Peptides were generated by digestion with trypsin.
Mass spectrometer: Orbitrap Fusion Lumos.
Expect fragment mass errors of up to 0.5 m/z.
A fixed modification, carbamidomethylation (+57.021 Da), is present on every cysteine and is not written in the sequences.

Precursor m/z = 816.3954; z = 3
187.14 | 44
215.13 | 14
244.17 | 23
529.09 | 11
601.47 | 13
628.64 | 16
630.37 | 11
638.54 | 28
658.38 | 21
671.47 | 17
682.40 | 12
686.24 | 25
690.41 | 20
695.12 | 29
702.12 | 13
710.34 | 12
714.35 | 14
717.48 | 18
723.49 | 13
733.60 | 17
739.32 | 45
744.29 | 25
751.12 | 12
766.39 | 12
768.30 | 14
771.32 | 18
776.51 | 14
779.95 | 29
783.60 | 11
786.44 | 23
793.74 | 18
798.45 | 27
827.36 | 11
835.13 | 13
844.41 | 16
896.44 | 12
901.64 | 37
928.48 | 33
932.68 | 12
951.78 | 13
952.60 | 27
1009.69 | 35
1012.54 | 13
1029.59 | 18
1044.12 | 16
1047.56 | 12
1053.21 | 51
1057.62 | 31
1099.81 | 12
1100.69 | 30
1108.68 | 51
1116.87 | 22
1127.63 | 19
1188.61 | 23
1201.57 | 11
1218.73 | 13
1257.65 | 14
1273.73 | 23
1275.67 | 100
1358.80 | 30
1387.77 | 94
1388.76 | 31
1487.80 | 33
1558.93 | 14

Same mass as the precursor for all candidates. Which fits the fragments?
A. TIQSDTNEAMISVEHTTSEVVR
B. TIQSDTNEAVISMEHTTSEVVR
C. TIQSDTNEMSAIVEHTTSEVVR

B, TIQSDTNEAVISMEHTTSEVVR. Count the b and y ions that match: 16 for A, 21 for B and 15 for C.

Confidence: 0.99
Annotation: 690.41 y6, 928.48 y8, 1057.62 y9, 1188.61 y10, 1275.67 y11, 638.54 y11++, 695.12 y12++, 1487.80 y13, 744.29 y13++, 1558.93 y14, 779.95 y14++, 844.41 y15++, 901.64 y16++, 601.47 y16+++, 1009.69 y18++, 1053.21 y19++, 215.13 b2, 630.37 b12++, 1257.65 y11-H2O, 1044.12 y19-H2O++, 187.14 a2 or y3++